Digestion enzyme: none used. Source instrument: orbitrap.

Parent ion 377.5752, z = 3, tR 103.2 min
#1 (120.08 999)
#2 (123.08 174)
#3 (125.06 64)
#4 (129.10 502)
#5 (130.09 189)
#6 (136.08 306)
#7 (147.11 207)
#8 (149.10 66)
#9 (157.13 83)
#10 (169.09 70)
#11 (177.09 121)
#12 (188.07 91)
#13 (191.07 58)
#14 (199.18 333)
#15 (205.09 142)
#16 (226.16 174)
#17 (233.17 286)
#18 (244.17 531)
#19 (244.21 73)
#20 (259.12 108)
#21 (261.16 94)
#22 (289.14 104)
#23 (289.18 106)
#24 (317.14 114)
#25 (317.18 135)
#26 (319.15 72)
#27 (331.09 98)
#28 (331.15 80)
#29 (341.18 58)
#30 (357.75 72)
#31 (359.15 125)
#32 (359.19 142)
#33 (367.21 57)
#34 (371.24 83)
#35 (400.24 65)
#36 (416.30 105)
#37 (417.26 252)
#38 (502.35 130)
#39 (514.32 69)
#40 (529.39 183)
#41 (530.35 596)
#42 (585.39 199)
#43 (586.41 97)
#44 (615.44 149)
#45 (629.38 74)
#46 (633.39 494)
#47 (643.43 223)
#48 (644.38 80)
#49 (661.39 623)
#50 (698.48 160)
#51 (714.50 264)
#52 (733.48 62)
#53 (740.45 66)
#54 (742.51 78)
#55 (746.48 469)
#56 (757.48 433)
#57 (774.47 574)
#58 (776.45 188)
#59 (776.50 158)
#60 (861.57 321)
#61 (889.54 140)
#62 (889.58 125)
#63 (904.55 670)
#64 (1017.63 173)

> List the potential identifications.
ILFIRIMPK
Confidence: near certain

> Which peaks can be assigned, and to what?
147.11 y(1)
244.17 y(2)
757.48 y(6)
904.55 y(7)
1017.63 y(8)
643.43 b(5)
129.10 y(1)-H2O
130.09 y(1)-NH3
226.16 y(2)-H2O
740.45 y(6)-NH3
199.18 a(2)
615.44 a(5)
417.26 int. FIR
514.32 int. IRIM
530.35 int. LFIR
120.08 F immonium

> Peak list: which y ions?
y1, y2, y6, y7 and y8.

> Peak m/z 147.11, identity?
m/z: 147.11 | Ion: y(1) | Description: the last residue (K), charge 1+

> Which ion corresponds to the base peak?
For m/z 120.08, the assignment is F immonium: the immonium ion of phenylalanine.

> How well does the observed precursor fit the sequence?
Calculated m/z 377.5755 implies an error of -0.7 ppm.